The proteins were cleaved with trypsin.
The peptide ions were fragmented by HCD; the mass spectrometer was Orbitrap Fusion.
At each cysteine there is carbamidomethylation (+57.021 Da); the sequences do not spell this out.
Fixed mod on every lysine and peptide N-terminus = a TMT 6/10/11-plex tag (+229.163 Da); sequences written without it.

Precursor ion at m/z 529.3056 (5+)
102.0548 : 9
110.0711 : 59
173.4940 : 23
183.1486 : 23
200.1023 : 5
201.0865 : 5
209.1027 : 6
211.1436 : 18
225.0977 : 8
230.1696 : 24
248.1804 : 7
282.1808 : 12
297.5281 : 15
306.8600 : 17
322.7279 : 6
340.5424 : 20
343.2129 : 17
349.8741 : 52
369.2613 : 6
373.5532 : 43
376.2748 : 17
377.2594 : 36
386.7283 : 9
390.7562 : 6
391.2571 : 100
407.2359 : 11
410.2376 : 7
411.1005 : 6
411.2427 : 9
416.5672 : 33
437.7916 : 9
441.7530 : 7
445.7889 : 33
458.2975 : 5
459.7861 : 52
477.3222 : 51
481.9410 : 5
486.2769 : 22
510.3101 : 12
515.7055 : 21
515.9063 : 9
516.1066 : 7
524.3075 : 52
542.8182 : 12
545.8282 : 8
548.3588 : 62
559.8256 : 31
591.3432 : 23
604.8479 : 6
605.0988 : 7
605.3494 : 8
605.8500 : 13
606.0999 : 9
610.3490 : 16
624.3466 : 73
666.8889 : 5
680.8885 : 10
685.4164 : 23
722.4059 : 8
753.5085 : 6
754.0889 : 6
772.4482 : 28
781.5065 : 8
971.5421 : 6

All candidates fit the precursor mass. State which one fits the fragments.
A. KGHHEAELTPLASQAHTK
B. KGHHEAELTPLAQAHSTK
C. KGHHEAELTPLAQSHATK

C. b and y ions with a match: 21 for A, 20 for B and 23 for C.

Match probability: 0.99
Labelled peaks:
  102.05 E immonium
  110.07 H immonium
  183.15 PL-CO internal
  200.10 AQ internal
  201.09 EA internal
  209.10 HA internal
  211.14 PL internal
  225.10 SH internal
  230.17 intact tag
  282.18 PLA internal
  306.86 b4³⁺
  322.73 b2²⁺
  343.21 y4²⁺
  349.87 b5³⁺
  373.55 b6³⁺
  376.27 y1
  386.73 y5²⁺
  391.26 b3²⁺
  410.24 PLAQ internal
  416.57 b7³⁺
  441.75 y6-H2O²⁺
  459.79 b4²⁺
  477.32 y2
  486.28 y7²⁺
  524.31 b5²⁺
  542.82 y8²⁺
  548.36 y3
  559.83 b6²⁺
  591.34 y9²⁺
  624.35 b7²⁺
  680.89 b8²⁺
  685.42 y4
  722.41 b9-H2O²⁺
  753.51 a3
  772.45 y5
  781.51 b3
  971.54 y7